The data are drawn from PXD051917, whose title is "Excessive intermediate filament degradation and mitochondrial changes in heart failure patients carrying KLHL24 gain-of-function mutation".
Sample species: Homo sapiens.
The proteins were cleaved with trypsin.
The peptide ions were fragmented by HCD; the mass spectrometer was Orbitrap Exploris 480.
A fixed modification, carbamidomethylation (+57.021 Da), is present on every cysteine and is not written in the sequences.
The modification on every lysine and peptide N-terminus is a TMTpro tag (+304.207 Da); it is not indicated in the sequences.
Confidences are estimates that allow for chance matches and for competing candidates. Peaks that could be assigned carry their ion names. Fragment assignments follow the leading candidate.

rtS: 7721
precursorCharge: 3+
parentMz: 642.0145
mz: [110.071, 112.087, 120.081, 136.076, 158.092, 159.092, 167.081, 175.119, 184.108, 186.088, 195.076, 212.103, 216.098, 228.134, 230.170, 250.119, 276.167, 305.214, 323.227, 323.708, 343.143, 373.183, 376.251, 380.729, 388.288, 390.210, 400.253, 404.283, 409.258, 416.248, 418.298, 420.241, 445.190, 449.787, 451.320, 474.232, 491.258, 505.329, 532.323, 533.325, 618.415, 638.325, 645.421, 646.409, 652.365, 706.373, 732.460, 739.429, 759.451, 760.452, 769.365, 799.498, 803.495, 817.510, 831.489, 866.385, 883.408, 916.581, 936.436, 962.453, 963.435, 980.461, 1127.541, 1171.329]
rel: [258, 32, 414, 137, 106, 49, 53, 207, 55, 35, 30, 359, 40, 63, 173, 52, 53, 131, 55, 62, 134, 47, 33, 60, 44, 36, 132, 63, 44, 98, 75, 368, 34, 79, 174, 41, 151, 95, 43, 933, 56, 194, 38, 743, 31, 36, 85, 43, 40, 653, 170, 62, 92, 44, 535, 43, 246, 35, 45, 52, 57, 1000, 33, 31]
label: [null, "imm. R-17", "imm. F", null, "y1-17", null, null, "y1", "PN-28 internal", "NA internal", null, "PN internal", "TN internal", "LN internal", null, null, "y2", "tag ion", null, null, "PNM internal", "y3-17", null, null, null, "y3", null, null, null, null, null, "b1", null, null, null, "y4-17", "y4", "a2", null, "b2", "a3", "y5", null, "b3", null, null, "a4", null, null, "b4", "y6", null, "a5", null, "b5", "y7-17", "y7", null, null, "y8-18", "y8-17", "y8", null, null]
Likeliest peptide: DLLNALPNMFTNTR [99%]
Modified residues: only the fixed ones | Monoisotopic mass: 1923.0209 Da | Backbone bonds with an ion: 13 of 13 | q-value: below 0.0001 | From protein: Protein transport protein Sec24B (SEC24B, O95487) | Protein positions: 771-784 | Observed mass: 1923.022 Da | Order taken from the database: none